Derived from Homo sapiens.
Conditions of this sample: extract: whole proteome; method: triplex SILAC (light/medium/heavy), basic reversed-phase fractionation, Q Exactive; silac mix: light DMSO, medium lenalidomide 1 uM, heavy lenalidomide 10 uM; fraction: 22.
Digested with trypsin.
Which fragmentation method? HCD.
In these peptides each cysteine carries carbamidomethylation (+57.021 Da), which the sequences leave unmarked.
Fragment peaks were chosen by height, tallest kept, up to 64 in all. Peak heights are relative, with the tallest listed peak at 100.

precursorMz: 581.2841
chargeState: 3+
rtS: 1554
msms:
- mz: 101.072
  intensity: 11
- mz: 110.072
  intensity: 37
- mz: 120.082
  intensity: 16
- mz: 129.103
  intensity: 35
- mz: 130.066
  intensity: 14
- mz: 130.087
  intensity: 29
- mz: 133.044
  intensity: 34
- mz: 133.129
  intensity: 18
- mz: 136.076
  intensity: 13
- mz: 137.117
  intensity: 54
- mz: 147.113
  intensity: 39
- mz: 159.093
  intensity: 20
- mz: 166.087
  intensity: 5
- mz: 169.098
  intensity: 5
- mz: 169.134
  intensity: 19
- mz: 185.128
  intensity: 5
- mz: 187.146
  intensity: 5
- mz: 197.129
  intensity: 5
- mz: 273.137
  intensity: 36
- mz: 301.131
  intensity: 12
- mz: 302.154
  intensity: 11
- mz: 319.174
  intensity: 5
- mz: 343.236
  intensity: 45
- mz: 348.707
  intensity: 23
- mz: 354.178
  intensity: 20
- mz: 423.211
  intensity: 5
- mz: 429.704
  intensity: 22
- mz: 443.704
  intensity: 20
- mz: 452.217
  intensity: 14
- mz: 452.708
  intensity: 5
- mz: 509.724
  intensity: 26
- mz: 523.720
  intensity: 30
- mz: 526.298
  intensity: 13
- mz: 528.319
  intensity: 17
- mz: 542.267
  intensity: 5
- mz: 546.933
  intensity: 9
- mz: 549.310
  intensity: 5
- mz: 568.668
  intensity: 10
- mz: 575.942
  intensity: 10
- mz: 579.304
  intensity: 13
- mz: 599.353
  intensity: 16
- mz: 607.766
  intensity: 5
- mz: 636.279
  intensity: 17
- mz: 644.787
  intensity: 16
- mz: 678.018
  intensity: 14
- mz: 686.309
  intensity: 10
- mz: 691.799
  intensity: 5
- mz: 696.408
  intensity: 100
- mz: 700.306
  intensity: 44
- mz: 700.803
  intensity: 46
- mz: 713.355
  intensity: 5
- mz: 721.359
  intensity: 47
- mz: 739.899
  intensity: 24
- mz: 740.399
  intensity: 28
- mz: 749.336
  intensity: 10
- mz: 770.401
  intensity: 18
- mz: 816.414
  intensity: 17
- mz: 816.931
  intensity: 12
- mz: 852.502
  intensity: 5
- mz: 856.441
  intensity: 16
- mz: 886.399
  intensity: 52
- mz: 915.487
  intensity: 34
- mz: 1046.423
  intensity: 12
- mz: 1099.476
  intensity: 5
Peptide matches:
1. NWYREHCPAGQPVK (very high)
PTMs: only the fixed ones; Calculated monoisotopic mass: 1740.8155 Da; Mass error: +8.6 ppm; Share of listed intensity explained: 65%; Source protein: Pre-mRNA-processing-splicing factor 8 (PRPF8, Q6P2Q9); Protein positions: 429-442; Species: Homo sapiens; Neutral mass: 1740.830 Da; Order taken from the database: N1-W2, Y3-E5, P12-V13
Assignments: 101.072 imm. Q, 110.072 imm. H, 129.103 y1-H2O, 130.087 y1-NH3, 133.044 imm. C(cam), 136.076 imm. Y, 147.113 y1, 159.093 imm. W, 169.098 internal PA, 169.134 internal PV-CO, 197.129 internal PV, 273.137 a2, 301.131 b2, 343.236 y3, 348.707 y7^2+, 354.178 internal PAGQ, 423.211 internal REH, 443.704 b6^2+, 523.720 b7^2+, 528.319 y5, 599.353 y6, 607.766 b9^2+, 636.279 b10^2+, 691.799 b11-NH3^2+, 696.408 y7, 700.306 b11^2+, 700.803 b11^2+ isotope, 721.359 y12^2+, 749.336 b5, 856.441 y8, 886.399 b6, 1046.423 b7